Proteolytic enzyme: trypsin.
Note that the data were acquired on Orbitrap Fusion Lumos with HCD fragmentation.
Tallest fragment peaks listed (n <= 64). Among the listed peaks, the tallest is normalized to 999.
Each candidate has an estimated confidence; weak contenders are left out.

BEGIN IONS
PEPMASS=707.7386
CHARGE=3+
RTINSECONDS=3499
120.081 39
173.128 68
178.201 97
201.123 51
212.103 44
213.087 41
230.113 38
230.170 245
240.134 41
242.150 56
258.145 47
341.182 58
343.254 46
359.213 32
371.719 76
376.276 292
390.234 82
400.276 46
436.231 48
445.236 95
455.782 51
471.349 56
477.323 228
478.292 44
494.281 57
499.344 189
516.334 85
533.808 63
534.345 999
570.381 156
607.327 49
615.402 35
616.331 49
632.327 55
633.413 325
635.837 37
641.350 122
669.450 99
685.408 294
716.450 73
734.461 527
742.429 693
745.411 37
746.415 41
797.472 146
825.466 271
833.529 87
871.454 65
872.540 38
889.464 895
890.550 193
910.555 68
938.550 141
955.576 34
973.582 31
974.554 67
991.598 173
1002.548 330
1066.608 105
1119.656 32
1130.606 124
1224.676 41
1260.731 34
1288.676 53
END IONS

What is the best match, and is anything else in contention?
- [+229.1629]-LGVADGM[+15.9949]LQTGVTVGTK[+229.1629] | very high

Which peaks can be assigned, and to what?
| m/z | ion |
|---|---|
| 534.345 | y3+ |
| 889.464 | b7+ |
| 742.429 | b6+ |
| 734.461 | y5+ |
| 1002.548 | b8+ |
| 633.413 | y4+ |
| 685.408 | b5+ |
| 376.276 | y1+ |
| 825.466 | b7-CH4SO+ |
| 230.170 | intact tag |
| 477.323 | y2+ |
| 890.550 | y7+ |
| 499.344 | b3+ |
| 991.598 | y8+ |
| 570.381 | b4+ |
| 938.550 | b8-CH4SO+ |
| 1130.606 | b9+ |
| 1066.608 | b9-CH4SO+ |
| 833.529 | y6+ |
| 516.334 | y3-H2O+ |
| 716.450 | y5-H2O+ |
| 173.128 | int. VT-CO |
| 974.554 | a8+ |
| 871.454 | b7-H2O+ |
| 471.349 | a3+ |
| 242.150 | int. LQ |
| 1288.676 | b11+ |
| 201.123 | int. VT |
| 258.145 | int. TGV |
| 343.254 | b1+ |
| 400.276 | b2+ |
| 212.103 | int. QT-H2O |
| 240.134 | int. TGV-H2O |
| 1224.676 | b11-CH4SO+ |
| 230.113 | int. QT |
| 872.540 | y7-H2O+ |
| 615.402 | y4-H2O+ |
| 1119.656 | y9+ |
| 973.582 | y8-H2O+ |

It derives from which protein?
NAD(P)H oxidoreductase RTN4IP1, mitochondrial (Rtn4ip1, Q924D0), residues 311 to 327.

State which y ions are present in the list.
y1, y2, y3, y4, y5, y6, y7, y8 and y9.

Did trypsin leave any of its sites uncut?
None.